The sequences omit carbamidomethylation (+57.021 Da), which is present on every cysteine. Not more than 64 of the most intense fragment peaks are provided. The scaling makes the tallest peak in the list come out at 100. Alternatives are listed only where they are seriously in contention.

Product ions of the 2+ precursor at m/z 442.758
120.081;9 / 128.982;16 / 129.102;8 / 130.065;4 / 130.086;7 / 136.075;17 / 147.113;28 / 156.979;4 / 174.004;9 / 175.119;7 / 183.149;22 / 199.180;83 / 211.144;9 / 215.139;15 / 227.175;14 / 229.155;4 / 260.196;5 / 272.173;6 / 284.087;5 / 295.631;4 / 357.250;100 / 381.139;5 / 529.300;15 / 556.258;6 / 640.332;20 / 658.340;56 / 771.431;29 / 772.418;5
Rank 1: LLEGDPLK
Assignment confidence: 0.99
Formula: C40H69N9O13
Matched intensity: 77%
Cleavages seen: 6 of 7
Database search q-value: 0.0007
Precursor neutral mass: 883.501 Da
Order not shown by the fragments: G4-D5
Assignments:
- 129.102: y1-H2O
- 130.086: y1-NH3
- 147.113: y1
- 183.149: PL-CO internal
- 199.180: a2
- 211.144: PL internal
- 227.175: b2
- 260.196: y2
- 357.250: y3
- 529.300: y5
- 640.332: y6-H2O
- 658.340: y6
- 771.431: y7

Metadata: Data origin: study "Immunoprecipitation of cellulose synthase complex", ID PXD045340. organism=Arabidopsis thaliana. The peptides result from digestion with trypsin. Acquired on Q Exactive with HCD.